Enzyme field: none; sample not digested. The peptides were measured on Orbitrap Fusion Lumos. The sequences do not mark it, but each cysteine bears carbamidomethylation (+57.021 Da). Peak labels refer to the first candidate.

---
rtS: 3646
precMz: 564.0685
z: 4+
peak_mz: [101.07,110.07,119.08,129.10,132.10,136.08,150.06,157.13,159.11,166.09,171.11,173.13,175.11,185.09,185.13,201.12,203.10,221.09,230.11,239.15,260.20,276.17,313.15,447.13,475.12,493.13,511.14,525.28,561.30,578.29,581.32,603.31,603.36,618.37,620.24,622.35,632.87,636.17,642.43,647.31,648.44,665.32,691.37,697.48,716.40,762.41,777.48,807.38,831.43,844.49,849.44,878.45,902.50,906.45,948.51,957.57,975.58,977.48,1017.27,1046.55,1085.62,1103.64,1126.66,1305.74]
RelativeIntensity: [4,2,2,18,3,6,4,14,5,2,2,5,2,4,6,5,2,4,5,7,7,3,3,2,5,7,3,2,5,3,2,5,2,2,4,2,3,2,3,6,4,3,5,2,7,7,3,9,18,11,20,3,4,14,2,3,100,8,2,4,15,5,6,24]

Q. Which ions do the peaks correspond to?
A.
y1 +L 132.10
y2 +K 260.20
y5 +FKI 648.44
y6 +E 777.48
y8 +PT 975.58
y9 +Q 1103.64
y11 +TT 1305.74
b2 +AL 185.13
b7 691.37
b8 +A 762.41
b9 +S 849.44
b10 +V 948.51
b11^2+ +T 525.28
y8-18 957.57
b9-18 831.43
a2 157.13
VT-28 internal 173.13
TT-28 internal 175.11
TT-18 internal 185.09
VT internal 201.12
TT internal 203.10
TQ internal 230.11
FK internal 276.17
PTEFK internal 603.31
imm(Q) 101.07

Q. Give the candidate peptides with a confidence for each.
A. ALFKSSGASVTTQPTEFKIKL
P(correct): 99%
Competing matches: none

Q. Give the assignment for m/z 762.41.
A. m/z 762.41 is b8: the first 8 residues (ALFKSSGA), charge 1+.

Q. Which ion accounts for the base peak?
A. At m/z 975.58: y8, corresponding to the last 8 residues (PTEFKIKL), charge 1+.

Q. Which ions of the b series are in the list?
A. b2, b7, b8, b9, b10 and b11.